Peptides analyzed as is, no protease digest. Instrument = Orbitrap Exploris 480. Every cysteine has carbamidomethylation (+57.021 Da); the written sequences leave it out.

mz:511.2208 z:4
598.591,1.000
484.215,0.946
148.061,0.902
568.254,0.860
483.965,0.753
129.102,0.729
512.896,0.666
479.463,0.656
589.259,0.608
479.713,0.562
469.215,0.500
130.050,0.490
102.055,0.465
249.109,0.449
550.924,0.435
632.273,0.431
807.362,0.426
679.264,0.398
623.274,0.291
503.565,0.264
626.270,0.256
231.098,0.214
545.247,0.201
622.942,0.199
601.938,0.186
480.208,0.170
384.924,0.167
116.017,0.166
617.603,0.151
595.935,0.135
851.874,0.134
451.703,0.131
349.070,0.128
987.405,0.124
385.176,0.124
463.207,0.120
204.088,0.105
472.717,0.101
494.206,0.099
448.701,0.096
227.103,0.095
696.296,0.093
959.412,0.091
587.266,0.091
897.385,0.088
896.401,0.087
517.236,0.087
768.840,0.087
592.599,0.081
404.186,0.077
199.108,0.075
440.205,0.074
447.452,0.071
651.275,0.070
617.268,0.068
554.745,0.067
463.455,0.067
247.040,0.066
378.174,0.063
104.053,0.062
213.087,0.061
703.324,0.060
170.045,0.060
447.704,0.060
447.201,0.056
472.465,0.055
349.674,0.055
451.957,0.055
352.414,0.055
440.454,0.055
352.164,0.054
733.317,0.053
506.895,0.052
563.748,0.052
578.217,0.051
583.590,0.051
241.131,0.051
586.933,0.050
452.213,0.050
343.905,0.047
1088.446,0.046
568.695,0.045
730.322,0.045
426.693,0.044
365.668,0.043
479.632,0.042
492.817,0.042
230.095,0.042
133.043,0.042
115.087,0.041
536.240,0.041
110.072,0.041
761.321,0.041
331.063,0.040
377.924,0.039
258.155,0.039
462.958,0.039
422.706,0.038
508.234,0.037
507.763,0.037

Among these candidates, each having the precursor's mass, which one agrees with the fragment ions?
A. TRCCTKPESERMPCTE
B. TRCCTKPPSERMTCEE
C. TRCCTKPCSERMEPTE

Answer: A
Matched b and y ions: 16 for A, 8 for B and 10 for C.

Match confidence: 99%
Fragment assignments:
b14^3+ 598.591
y1 148.061
b12^3+ 512.896
b11^3+ 469.215
y1-H2O 130.050
immonium E 102.055
y2 249.109
b15^3+ 632.273
b6 807.362
b5 679.264
y2-H2O 231.098
b13^3+ 545.247
b14^2+ 897.385
b8^2+ 517.236
b12^2+ 768.840
b6^2+ 404.186
a5 651.275
immonium M 104.053
b11^2+ 703.324
b4 578.217
b2-NH3 241.131
PESERM internal 730.322
immonium C(cam) 133.043
b2 258.155